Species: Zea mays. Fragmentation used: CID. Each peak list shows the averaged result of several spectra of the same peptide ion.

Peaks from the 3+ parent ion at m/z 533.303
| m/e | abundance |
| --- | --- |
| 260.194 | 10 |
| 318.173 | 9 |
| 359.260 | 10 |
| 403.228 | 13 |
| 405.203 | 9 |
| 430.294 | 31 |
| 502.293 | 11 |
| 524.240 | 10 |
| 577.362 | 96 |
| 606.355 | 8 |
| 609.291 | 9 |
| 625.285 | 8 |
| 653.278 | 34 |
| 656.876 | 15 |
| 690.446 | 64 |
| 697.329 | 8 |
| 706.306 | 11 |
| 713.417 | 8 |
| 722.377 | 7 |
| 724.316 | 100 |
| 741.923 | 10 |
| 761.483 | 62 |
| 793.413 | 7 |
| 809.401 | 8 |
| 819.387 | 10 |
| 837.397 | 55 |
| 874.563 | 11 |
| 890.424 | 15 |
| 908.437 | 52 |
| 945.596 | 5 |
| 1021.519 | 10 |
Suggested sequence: DGLTHEALALFAVIK, very high
Molecular formula: C74H120N18O21
Calculated monoisotopic mass: 1596.8875 Da
Residues the ladder does not order: I14-K15
Fragment ions: y2+ 260.194 | y3+ 359.260 | y4+ 430.294 | y5+ 577.362 | y6+ 690.446 | y7+ 761.483 | y8+ 874.563 | y9+ 945.596 | y11++ 606.355 | y12++ 656.876 | y13++ 713.417 | y14++ 741.923 | b5+ 524.240 | b6+ 653.278 | b7+ 724.316 | b8+ 837.397 | b9+ 908.437 | b10+ 1021.519 | b7-H2O+ 706.306 | b8-H2O+ 819.387 | b9-H2O+ 890.424 | a6+ 625.285 | a8+ 809.401 | int(FAV) 318.173 | int(ALFA) 403.228